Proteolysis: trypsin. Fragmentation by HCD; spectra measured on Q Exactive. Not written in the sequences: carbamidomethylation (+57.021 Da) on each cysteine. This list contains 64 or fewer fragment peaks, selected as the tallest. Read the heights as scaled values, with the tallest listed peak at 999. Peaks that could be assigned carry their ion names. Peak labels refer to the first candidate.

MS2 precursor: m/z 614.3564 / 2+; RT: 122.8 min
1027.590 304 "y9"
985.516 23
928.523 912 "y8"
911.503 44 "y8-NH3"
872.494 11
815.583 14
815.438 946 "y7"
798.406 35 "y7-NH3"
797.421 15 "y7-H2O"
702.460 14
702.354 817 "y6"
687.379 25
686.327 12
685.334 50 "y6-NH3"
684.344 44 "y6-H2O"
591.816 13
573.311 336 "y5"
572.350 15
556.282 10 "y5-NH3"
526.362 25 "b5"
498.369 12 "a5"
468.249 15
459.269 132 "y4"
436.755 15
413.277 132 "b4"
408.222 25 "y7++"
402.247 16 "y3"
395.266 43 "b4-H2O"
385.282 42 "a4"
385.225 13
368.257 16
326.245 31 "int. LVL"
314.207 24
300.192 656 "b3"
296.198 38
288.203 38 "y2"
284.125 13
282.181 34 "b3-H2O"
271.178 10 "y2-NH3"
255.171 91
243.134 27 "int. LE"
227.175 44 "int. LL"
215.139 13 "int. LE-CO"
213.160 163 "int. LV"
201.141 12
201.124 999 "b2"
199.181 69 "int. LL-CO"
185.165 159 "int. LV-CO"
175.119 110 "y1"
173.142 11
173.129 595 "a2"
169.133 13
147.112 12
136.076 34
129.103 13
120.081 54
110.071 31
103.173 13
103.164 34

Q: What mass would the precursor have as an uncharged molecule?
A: (m/z − 1.00728) × 2 = 1226.698 Da.

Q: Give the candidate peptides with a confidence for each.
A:
1) SLVLLENGNLR (confidence 99%)

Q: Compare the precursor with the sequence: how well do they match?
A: Calculated m/z: 614.3564; error: 0.0 ppm.

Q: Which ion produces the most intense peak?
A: At m/z 201.124: b2, corresponding to the first 2 residues (SL), charge 1+.